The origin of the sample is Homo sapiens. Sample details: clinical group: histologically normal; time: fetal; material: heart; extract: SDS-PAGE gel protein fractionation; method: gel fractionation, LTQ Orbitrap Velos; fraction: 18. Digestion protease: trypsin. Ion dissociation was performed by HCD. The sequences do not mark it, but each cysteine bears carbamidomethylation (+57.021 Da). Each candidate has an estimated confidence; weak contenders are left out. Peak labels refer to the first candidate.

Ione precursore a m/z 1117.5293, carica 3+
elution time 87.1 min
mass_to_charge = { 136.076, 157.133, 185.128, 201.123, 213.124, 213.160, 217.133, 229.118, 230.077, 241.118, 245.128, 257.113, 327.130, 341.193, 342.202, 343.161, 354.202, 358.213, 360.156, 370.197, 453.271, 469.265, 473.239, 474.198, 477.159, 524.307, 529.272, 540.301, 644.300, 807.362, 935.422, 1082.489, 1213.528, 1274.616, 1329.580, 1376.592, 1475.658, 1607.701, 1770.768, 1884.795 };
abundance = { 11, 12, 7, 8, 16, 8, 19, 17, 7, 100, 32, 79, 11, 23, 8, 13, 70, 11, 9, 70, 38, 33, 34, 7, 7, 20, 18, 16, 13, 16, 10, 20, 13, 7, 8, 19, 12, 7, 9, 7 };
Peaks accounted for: 341.193 y3, 529.272 y5, 644.300 y6, 807.362 y7, 935.422 y8, 1082.489 y9, 1213.528 y10, 1376.592 y11, 1475.658 y12, 257.113 b2, 370.197 b3, 469.265 b4, 540.301 b5, 229.118 a2, 342.202 a3, 157.133 int(AI-CO), 185.128 int(AI), 213.160 int(IV), 217.133 int(PF-CO), 230.077 int(ND), 245.128 int(PF), 327.130 int(NDP), 343.161 int(IND), 358.213 int(PFI), 360.156 int(DPF), 473.239 int(DPFI), 474.198 int(NDPF), 136.076 Imm-Y
Assignment: (ac)-VDIVAINDPFIDLNYMVYMFQYDSTHGK
Confidence in the match: probable, 90%
Next best: none close
Molecular formula: C154H224N34O46S2
Monoisotopic mass: 3349.5675 Da
Mass error: -0.4 ppm
Bonds covered: 13 of 27
Source protein: Glyceraldehyde-3-phosphate dehydrogenase (GAPDH, P04406)
Taxon: Homo sapiens
Observed mass: 3349.566 Da